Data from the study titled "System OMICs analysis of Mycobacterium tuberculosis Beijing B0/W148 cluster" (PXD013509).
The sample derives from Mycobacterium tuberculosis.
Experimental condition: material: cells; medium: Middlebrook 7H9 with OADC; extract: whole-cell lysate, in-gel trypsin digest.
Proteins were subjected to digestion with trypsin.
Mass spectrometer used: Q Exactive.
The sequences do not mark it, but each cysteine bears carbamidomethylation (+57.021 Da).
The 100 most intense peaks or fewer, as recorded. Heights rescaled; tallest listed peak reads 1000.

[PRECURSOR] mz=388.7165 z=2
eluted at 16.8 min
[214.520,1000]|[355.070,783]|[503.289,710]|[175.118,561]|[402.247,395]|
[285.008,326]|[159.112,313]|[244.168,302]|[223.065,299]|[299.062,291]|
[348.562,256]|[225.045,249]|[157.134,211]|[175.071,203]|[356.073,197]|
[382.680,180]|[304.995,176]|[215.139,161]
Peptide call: SSVTLNR - 0.95
Mods: none | Calculated monoisotopic mass: 775.4188 Da | Mass error: -0.5 ppm | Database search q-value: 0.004 | Protein: Phenolphthiocerol/phthiocerol polyketide synthase subunit A (ppsA, P9WQE7) | Measured neutral mass: 775.418 Da | Stretches of unproven order: L5-N6
Annotation: 175.071 -> b(2), 175.118 -> y(1), 402.247 -> y(3), 503.289 -> y(4)